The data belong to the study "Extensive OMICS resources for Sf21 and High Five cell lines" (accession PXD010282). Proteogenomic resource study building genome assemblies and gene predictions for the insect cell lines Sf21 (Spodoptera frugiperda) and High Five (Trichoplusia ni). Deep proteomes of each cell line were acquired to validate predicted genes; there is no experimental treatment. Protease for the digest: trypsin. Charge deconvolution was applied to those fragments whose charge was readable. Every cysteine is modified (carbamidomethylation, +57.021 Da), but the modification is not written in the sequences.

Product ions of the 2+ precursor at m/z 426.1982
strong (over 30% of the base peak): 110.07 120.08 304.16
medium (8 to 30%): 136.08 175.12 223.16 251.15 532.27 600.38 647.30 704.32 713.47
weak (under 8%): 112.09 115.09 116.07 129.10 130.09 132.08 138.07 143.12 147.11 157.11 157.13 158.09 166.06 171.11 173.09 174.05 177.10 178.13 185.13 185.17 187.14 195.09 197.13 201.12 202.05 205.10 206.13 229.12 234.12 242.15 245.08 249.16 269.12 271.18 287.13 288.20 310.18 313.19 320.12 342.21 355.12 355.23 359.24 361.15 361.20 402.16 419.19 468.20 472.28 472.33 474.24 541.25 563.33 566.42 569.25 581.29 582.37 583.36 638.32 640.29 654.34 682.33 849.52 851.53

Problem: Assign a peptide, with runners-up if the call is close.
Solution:
  FGDIDER (0.99)

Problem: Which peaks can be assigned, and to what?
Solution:
Imm-R-NH3: 112.09
Imm-F: 120.08
y1-H2O: 157.11
y1-NH3: 158.09
y1: 175.12
a2: 177.10
DI-CO internal: 201.12
b2: 205.10
DI internal: 229.12
DE internal: 245.08
y2-NH3: 287.13
y2: 304.16
b3: 320.12
y3-NH3: 402.16
y3: 419.19
y4: 532.27
y5: 647.30
y6: 704.32

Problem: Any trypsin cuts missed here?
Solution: No, none.

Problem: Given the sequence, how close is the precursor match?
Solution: The theoretical value, m/z 426.1983, yields a relative error of -0.3 ppm.